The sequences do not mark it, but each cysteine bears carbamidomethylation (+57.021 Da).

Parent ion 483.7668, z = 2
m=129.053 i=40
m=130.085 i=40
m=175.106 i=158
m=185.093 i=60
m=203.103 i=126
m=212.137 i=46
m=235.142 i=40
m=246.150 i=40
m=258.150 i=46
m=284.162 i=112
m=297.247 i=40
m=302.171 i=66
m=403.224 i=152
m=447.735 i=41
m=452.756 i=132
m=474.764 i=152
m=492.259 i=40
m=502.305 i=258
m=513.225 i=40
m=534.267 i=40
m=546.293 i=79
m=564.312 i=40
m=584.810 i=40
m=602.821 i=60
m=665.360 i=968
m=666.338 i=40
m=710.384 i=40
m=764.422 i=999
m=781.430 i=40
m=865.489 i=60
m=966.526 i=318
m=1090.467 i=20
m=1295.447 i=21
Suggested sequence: TTVYVVER
Reliability: 0.99
Molecular formula: C43H71N11O14 | Precursor mass error: +0.9 ppm | Matched intensity: 81% | Bonds covered: 5 of 7 | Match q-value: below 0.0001 | Protein match: Cysteine-rich and transmembrane domain-containing protein 1 (CYSTM1, A0A4X1SDG5) | Taxon: Sus scrofa | Precursor neutral mass: 965.519 Da | Stretches of unproven order: V6-R8
Ions assigned:
m=129.053 i=40 "unassigned"
m=130.085 i=40 "unassigned"
m=175.106 i=158 "a2"
m=185.093 i=60 "b2-H2O"
m=203.103 i=126 "b2"
m=212.137 i=46 "unassigned"
m=235.142 i=40 "unassigned"
m=246.150 i=40 "unassigned"
m=258.150 i=46 "unassigned"
m=284.162 i=112 "b3-H2O"
m=297.247 i=40 "unassigned"
m=302.171 i=66 "b3"
m=403.224 i=152 "y3"
m=447.735 i=41 "unassigned"
m=452.756 i=132 "unassigned"
m=474.764 i=152 "parent-H2O^2+"
m=492.259 i=40 "unassigned"
m=502.305 i=258 "y4"
m=513.225 i=40 "unassigned"
m=534.267 i=40 "unassigned"
m=546.293 i=79 "b5-H2O"
m=564.312 i=40 "b5"
m=584.810 i=40 "unassigned"
m=602.821 i=60 "unassigned"
m=665.360 i=968 "y5"
m=666.338 i=40 "unassigned"
m=710.384 i=40 "unassigned"
m=764.422 i=999 "y6"
m=781.430 i=40 "unassigned"
m=865.489 i=60 "y7"
m=966.526 i=318 "parent"
m=1090.467 i=20 "unassigned"
m=1295.447 i=21 "unassigned"

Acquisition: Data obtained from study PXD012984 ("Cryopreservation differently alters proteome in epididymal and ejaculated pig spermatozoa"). The sample was taken from Sus scrofa domesticus. Recorded for this sample: material: spermatozoa. The proteins were cleaved with trypsin. Acquisition was done on TripleTOF 5600.